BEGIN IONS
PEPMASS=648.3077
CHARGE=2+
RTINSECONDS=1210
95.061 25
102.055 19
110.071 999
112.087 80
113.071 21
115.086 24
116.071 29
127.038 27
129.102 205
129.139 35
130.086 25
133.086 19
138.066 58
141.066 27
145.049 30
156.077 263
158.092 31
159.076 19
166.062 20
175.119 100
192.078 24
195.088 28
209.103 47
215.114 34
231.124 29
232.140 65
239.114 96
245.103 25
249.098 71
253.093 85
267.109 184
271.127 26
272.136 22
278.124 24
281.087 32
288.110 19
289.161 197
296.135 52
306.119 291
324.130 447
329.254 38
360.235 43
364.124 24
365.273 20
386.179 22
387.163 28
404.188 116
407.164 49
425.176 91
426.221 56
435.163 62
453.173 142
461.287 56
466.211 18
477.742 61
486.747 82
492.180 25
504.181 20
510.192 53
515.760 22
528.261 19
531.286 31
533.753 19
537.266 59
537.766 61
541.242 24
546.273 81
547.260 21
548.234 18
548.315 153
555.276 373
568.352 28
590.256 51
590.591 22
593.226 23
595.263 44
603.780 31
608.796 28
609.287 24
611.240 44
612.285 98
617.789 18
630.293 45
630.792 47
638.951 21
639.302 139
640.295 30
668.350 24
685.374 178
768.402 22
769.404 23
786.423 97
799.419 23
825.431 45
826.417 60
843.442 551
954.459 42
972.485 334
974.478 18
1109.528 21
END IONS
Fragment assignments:
ion	m/z
y2 +RG	232.140
y3 +K	360.235
y4 +T	461.287
y5 +S	548.315
y6 +H	685.374
y7 +T	786.423
y8 +G	843.442
y9 +E	972.485
y9^2	486.747
y10^2 +H	555.276
b3 +ADH	324.130
b4 +E	453.173
b5 +G	510.192
b6 +T	611.240
y2-NH3	215.114
y5-NH3	531.286
y6-NH3	668.350
y7-H2O	768.402
y8-H2O	825.431
y8-NH3	826.417
y9-H2O^2	477.742
y10-H2O^2	546.273
y11-H2O^2	603.780
b4-H2O	435.163
b5-H2O	492.180
b6-H2O	593.226
a2	159.076
a3	296.135
a4	425.176
prec-H2O^2	639.302
internal TH	239.114
internal HE-H2O	249.098
internal DH	253.093
internal HE	267.109
immonium E	102.055
immonium H	110.071
immonium R-NH3	112.087
Possible identities:
#1 ADHEGTHSTKRG (almost certain)
Modifications: none
Theoretical neutral mass: 1294.6014 Da
Error: -0.4 ppm
Explained intensity: 63%
Backbone bonds with an ion: 9 of 11
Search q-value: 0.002
Protein match: Fibrinogen alpha chain (FGA, P02671)
Protein positions: 611-622
Neutral mass: 1294.601 Da
Order not shown by the fragments: A1-D2, R11-G12

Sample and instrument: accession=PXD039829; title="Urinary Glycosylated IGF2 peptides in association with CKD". The sample originates from Homo sapiens. Sample details: material: urine; method: CE-MS/MS, Orbitrap Velos, positive mode, HCD. The samples were not digested with a protease.